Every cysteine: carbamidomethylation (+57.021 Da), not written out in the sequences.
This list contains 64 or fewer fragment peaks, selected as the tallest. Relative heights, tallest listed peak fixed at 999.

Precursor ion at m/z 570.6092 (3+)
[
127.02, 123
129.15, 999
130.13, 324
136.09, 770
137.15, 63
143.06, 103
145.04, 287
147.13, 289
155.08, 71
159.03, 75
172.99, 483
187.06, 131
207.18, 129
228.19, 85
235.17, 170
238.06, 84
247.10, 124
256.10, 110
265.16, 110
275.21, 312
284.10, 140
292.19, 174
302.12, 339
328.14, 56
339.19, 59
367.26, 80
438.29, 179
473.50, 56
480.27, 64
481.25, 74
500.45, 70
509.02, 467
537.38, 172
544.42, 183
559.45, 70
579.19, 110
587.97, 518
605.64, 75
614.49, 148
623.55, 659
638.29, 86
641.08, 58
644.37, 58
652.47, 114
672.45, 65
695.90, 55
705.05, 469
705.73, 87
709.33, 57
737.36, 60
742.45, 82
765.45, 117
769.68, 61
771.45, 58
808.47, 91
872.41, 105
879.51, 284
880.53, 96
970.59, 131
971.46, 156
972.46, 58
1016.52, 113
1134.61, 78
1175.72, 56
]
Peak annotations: 129.15 -> y1-H2O; 136.09 -> immonium Y; 145.04 -> a2; 147.13 -> y1; 155.08 -> b2-H2O; 172.99 -> b2; 275.21 -> y2; 284.10 -> b3-H2O; 302.12 -> b3; 438.29 -> y3; 509.02 -> y8++; 537.38 -> y4; 544.42 -> y9++; 587.97 -> y10++; 614.49 -> y11-H2O++; 623.55 -> y11++; 652.47 -> y5; 695.90 -> y12-H2O++; 705.05 -> y12++; 709.33 -> b13-H2O++; 765.45 -> y6; 769.68 -> y13++; 879.51 -> y7; 880.53 -> y7 iso1; 1016.52 -> y8
Leading candidate: DGEYASAHNLDVYKK, 0.99
Calculated monoisotopic mass: 1708.8057 Da
Explained intensity: 66%
Neutral mass: 1708.806 Da

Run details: organism=Mycolicibacterium smegmatis. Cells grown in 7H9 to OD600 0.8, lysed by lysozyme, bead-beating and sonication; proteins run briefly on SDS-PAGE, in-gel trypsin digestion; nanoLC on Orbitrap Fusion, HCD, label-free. Sample conditions: material: whole cells; medium: Middlebrook 7H9; time: mid-exponential phase (OD600 0.8); genotype: nagA deletion mutant. The peptides come from proteins digested with trypsin. Measurements were performed with Orbitrap Fusion as the instrument. Fragment masses are of low resolution, good to about 0.5 m/z.